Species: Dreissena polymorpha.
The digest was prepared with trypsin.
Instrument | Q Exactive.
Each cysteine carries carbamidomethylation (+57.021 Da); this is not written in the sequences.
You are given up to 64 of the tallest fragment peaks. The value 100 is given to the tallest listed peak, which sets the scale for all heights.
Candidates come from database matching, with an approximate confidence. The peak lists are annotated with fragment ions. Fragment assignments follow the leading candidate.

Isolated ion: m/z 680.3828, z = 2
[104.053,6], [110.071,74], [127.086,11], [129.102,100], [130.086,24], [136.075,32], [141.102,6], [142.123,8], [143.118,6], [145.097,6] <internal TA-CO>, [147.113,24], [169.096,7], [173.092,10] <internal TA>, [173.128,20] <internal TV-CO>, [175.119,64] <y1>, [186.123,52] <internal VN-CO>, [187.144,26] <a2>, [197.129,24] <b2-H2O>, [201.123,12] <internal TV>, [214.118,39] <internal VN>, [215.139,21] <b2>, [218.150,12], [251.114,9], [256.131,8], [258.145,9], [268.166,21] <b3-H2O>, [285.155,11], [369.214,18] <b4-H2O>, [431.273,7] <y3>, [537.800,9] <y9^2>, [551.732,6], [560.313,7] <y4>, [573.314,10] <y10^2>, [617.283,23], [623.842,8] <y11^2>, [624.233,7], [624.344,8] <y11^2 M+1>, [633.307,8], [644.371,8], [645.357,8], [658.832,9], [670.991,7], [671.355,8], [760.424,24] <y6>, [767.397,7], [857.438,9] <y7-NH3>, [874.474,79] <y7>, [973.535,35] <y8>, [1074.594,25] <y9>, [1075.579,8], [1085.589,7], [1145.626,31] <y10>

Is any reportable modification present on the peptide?
No, none.

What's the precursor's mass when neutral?
Result 1358.751 Da; calc: (m/z − 1.00728) × 2.

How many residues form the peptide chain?
12 residues.

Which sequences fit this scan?
- ITATVNSLEQKR [99%]